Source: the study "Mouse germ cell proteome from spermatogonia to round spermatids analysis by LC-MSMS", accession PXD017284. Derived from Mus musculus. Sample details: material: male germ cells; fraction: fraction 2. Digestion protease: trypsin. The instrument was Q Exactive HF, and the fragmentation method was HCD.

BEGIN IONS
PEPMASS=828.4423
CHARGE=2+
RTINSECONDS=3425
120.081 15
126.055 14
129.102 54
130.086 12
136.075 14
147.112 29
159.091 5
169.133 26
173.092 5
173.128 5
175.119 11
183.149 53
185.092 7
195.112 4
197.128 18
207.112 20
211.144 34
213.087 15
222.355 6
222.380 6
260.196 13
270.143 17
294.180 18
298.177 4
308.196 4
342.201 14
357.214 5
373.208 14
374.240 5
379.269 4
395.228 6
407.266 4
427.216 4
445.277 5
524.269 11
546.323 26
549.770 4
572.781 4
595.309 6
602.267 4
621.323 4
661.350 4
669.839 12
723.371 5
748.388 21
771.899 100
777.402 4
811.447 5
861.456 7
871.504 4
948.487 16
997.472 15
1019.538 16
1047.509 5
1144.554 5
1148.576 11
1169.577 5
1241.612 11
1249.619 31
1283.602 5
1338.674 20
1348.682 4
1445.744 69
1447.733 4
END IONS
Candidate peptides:
* IPPVTEASLSDTANLK 0.99
Theoretical neutral mass: 1654.8778 Da | Precursor mass error: -4.7 ppm | Matched intensity: 71% | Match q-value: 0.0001 | Residues the ladder does not order: none
Peak labels: [(129.102, "y(1)-H2O"), (130.086, "y(1)-NH3"), (147.112, "y(1)"), (169.133, "internal-PV-CO"), (173.092, "internal-TA"), (183.149, "a(2)"), (195.112, "internal-PP"), (197.128, "internal-PV"), (211.144, "b(2)"), (260.196, "y(2)"), (294.180, "internal-PPV"), (298.177, "internal-PVT"), (308.196, "b(3)"), (357.214, "y(3)-NH3"), (374.240, "y(3)"), (379.269, "a(4)"), (395.228, "internal-PPVT"), (407.266, "b(4)"), (427.216, "internal-PVTE"), (445.277, "y(4)"), (524.269, "internal-PPVTE"), (546.323, "y(5)"), (595.309, "internal-PPVTEA"), (661.350, "y(6)"), (723.371, "y(14)^2+"), (748.388, "y(7)"), (771.899, "y(15)^2+"), (777.402, "b(8)-H2O"), (861.456, "y(8)"), (948.487, "y(9)"), (1019.538, "y(10)"), (1148.576, "y(11)"), (1249.619, "y(12)"), (1348.682, "y(13)"), (1445.744, "y(14)")]